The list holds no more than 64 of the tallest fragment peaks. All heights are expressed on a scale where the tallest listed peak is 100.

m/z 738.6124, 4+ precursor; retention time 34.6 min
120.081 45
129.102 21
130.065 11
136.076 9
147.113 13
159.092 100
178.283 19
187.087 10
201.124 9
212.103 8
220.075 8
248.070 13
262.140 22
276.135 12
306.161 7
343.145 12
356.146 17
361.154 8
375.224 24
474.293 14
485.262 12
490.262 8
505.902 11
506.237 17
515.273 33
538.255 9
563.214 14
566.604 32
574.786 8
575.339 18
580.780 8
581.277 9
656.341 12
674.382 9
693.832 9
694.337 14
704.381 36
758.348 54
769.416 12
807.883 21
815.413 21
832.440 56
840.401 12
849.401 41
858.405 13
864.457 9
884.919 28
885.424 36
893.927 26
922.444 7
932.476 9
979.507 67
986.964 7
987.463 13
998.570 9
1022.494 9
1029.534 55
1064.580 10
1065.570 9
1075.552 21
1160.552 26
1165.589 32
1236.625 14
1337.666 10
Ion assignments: 147.11 [y1], 262.14 [y2], 375.22 [y3], 474.29 [y4], 575.34 [y5], 704.38 [y6], 832.44 [y7], 979.51 [y8], 490.26 [y8++], 1165.59 [y9], 1236.63 [y10], 1337.67 [y11], 248.07 [b2], 361.15 [b3], 563.21 [b5], 1160.55 [b10], 580.78 [b10++], 693.83 [b12++], 758.35 [b13++], 505.90 [b13+++], 807.88 [b14++], 858.41 [b15++], 893.93 [b16++], 986.96 [b17++], 129.10 [y1-H2O], 815.41 [y7-NH3], 574.79 [y9-NH3++], 343.15 [b3-H2O], 849.40 [b15-H2O++], 884.92 [b16-H2O++], 220.08 [a2], 201.12 [int SL], 276.14 [int FQ], 356.15 [int PEE], 485.26 [int IPHH], 506.24 [int TAWF], 120.08 [imm(F)], 159.09 [imm(W)], 581.28 [b10++ M+1], 694.34 [b12++ M+1], 885.42 [b16-H2O++ M+1], 987.46 [b17++ M+1]
Sequence: C(+57.02)SLSDIPHHIPEEVTAWFQETVLDK
ID confidence: secure
PTMs: carbamidomethylation on C1
Elemental formula: C132H199N33O42S
Precursor mass error: +1.1 ppm
Share of listed intensity explained: 75%
Bonds covered: 17 of 24
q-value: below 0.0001
From protein: Tudor domain-containing protein 6 (Tdrd6, P61407)
Position in protein: 1102-1126
Species: Mus musculus
Order taken from the database: C1-S2, S4-D5, I6-I10, P11-E12

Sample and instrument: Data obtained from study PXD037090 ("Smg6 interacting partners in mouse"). organism=Mus musculus. Digestion enzyme: trypsin. Fragmentation by HCD; spectra measured on LTQ Orbitrap Elite.